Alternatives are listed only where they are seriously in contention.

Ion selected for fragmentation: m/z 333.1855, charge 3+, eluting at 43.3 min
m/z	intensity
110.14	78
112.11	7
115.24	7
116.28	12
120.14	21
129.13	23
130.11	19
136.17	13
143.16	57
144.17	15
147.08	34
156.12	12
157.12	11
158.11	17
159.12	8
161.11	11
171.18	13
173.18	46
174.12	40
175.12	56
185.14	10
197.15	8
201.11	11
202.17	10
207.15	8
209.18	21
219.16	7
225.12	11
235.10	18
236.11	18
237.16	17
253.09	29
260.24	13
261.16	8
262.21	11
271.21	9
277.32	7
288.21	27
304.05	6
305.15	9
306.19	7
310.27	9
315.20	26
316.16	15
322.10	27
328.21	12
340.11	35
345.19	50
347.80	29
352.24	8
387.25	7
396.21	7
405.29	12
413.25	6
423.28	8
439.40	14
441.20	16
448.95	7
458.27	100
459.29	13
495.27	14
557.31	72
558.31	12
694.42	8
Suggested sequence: TSDHVLGIR
Confidence: 99%
Mods: none
Chemical formula: C42H72N14O14
Precursor mass error: -0.6 ppm
Share of listed intensity explained: 45%
Measured neutral mass: 996.535 Da
Assignments:
458.27  y4
110.14  imm. H
557.31  y5
175.12  y1
345.19  y3
173.18  y3^2
347.80  y6^2
288.21  y2
158.11  y1-NH3
441.20  b4
459.29  y4 M+1
328.21  y3-NH3
405.29  y7^2
558.31  y5 M+1
161.11  a2
694.42  y6
448.95  y8^2
396.21  y7-H2O^2
304.05  b3

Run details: The sample was prepared from Salmonella phage SPN3US. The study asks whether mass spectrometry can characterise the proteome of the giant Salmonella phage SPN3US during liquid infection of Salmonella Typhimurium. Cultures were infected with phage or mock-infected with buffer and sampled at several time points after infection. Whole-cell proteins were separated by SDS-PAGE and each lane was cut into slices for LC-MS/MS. Conditions of this sample: material: cells; medium: M9CA medium with glucose. The peptides result from digestion with trypsin. The instrument was Orbitrap Fusion Lumos. The fragment scans are low resolution (about ±0.5 m/z).